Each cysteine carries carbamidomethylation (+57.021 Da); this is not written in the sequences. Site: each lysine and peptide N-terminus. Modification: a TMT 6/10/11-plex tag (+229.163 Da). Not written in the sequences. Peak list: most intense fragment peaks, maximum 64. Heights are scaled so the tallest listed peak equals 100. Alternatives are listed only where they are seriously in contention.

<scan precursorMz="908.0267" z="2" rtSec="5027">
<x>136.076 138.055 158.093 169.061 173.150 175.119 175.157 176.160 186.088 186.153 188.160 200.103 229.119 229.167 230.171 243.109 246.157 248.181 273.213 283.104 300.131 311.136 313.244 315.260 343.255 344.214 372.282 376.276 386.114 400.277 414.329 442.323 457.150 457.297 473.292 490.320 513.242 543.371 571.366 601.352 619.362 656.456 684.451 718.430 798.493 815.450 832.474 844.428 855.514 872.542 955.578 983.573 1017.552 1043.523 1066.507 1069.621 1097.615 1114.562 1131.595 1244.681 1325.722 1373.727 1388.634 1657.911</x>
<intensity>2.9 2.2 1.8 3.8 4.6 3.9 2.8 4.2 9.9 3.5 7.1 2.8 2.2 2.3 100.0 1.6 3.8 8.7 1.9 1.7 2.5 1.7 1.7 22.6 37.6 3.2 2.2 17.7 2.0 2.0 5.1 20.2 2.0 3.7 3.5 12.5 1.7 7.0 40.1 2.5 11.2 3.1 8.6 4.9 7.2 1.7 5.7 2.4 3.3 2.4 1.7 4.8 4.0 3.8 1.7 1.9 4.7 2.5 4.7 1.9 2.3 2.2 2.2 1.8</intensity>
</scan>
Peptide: LVEINGQNVENK (99%)
Calculated monoisotopic mass: 1814.0304 Da; Error: +4.7 ppm; Share of listed intensity explained: 80%; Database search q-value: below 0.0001; Precursor neutral mass: 1814.039 Da; Residues the ladder does not order: none
Fragment matches:
ion	m/z
y1 +K	376.276
y2 +N	490.320
y3 +E	619.362
y4 +V	718.430
y5 +N	832.474
y7 +GQ	1017.552
y8 +N	1131.595
y9 +I	1244.681
y10 +E	1373.727
b1 +L	343.255
b2 +V	442.323
b3 +E	571.366
b4 +I	684.451
b5 +N	798.493
b6 +G	855.514
b7 +Q	983.573
b8 +N	1097.615
b10 +VE	1325.722
y2-NH3	473.292
y3-H2O	601.352
y5-NH3	815.450
y8-NH3	1114.562
a1	315.260
a2	414.329
a3	543.371
a4	656.456
a7	955.578
a8	1069.621
int GQ-CO	158.093
int GQ	186.088
int VE	229.119
int QN	243.109
int NGQ	300.131
intact tag	230.171

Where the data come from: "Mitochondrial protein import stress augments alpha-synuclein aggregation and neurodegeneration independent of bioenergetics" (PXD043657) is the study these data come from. The biological source of the sample is Mus musculus. Sample conditions: material: spinal cord, Triton X-100 insoluble fraction; extract: 0.5% Triton X-100 insoluble fraction. Proteolysis was carried out with trypsin. Instrument = Orbitrap Fusion Lumos.